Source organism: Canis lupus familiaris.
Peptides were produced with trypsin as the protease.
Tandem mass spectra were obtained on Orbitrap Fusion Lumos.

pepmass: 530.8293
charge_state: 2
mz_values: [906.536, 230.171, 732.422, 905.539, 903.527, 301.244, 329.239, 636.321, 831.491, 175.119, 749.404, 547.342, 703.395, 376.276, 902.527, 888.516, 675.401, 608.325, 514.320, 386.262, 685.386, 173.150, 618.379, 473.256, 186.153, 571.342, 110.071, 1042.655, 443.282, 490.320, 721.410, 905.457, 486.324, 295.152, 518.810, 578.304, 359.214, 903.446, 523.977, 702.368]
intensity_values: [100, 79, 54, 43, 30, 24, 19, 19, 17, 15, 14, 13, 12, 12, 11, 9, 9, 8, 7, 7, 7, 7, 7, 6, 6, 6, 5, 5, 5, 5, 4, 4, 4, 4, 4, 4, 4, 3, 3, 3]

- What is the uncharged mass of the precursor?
  Multiplying (m/z − 1.00728) by 2 gives a neutral mass of 1059.644 Da.

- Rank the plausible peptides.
  [TMT6plex]-VGGAGNK[TMT6plex]
ID confidence: 99%

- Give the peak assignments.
  230.171  whole tag
301.244  a(1)
329.239  b(1)
376.276  y(1)
386.262  b(2)
443.282  b(3)
486.324  a(4)
490.320  y(2)
514.320  b(4)
547.342  y(3)
571.342  b(5)
618.379  y(4)
675.401  y(5)
685.386  b(6)
732.422  y(6)

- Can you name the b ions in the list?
  b1, b2, b3, b4, b5 and b6.

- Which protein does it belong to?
  3'(2'),5'-bisphosphate nucleotidase 1 (BPNT1, A0A8C0P8L9), residues 289 to 295.

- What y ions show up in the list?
  y1, y2, y3, y4, y5 and y6.